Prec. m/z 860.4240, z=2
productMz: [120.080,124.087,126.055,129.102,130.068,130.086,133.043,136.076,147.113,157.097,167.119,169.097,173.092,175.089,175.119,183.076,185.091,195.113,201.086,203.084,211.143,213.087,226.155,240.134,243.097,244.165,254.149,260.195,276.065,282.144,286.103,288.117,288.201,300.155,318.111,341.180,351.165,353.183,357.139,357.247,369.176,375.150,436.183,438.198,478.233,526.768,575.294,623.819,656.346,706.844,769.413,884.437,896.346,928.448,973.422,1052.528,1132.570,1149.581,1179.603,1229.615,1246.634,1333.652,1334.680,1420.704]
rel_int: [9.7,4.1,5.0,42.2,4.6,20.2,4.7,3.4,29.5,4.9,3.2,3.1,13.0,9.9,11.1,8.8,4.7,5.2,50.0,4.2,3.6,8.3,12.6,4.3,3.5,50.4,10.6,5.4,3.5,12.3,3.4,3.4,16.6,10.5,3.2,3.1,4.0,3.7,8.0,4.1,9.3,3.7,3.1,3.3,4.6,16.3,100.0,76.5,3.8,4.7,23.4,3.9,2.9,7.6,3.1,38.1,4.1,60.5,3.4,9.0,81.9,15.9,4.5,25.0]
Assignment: EAVSSPPPADLC[+57.0215]HALR 0.99
Mods: carbamidomethylation on C12 | Precursor mass error: -4.4 ppm | Matched intensity: 64% | Bond coverage: 9 of 15 | Protein: Elongation factor 1-beta (EEF1B2, P24534) | Location: 39-54
Fragment matches:
y(10)++ 575.294
y(11)+ 1246.634
y(11)++ 623.819
y(10)+ 1149.581
b(2)+ 201.086
y(9)+ 1052.528
y(13)+ 1420.704
y(6)+ 769.413
y(2)+ 288.201
y(9)++ 526.768
a(2)+ 173.092
b(3)-H2O+ 282.144
y(1)+ 175.119
b(3)+ 300.155
b(4)-H2O+ 369.176
y(11)-NH3+ 1229.615
b(2)-H2O+ 183.076
int PP 195.113
int SP-CO 157.097
int SP 185.091
imm(C(cam)) 133.043
y(7)+ 884.437
int PP-CO 167.119
int PA 169.097

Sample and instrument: The origin of the sample is Homo sapiens. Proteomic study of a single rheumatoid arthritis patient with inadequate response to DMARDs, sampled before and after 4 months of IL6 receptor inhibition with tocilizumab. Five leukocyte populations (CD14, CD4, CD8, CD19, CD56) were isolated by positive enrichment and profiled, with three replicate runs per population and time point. Fragment ions were generated by HCD.